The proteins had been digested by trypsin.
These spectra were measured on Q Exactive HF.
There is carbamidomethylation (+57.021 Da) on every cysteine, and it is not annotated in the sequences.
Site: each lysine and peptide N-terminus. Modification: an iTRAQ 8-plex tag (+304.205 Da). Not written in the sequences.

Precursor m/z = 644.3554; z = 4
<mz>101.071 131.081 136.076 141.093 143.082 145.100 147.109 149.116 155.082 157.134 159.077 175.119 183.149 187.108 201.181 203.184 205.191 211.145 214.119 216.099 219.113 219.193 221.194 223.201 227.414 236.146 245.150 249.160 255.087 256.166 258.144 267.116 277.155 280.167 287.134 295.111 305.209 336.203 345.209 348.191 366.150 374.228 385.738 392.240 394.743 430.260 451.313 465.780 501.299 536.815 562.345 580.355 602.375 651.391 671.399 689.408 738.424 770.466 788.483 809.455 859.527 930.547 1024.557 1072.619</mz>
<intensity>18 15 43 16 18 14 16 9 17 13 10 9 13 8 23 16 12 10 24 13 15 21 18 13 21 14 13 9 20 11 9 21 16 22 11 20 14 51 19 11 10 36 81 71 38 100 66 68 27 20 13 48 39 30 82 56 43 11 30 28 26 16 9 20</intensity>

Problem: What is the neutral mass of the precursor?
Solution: A neutral mass of 2573.392 Da follows from (m/z − 1.00728) × 4.

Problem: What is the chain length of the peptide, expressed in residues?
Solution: Its length is 20 residues.

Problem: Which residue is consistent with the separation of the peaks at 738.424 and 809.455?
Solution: The residue matching the gap of 71.031 is alanine (A), residue mass 71.037.

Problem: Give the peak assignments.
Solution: y1 +K (451.313) | y2 +E (580.355) | y3 +A (651.391) | y4 +S (738.424) | y5 +A (809.455) | y7 +SQ (1024.557) | b1 +S (392.240) | b3 +PI (602.375) | b4 +S (689.408) | b5 +V (788.483) | b7 +AA (930.547) | b9 +AA (1072.619) | y2-18 (562.345) | b4-18 (671.399) | b5-18 (770.466) | int AAA (214.119) | int SVA (258.144) | int ASQ (287.134) | int AIY (348.191) | Imm-Q (101.071) | Imm-Y (136.076) | intact tag (305.209)

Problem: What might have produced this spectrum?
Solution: SPISVAAAAIYMASQASAEK (99%)

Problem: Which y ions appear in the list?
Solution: y1, y2, y3, y4, y5 and y7.

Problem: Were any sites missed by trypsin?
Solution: There are none.

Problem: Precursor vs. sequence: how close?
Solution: Against the calculated m/z of 644.3569, the error is -2.3 ppm.

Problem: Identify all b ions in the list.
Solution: b1, b3, b4, b5, b7 and b9.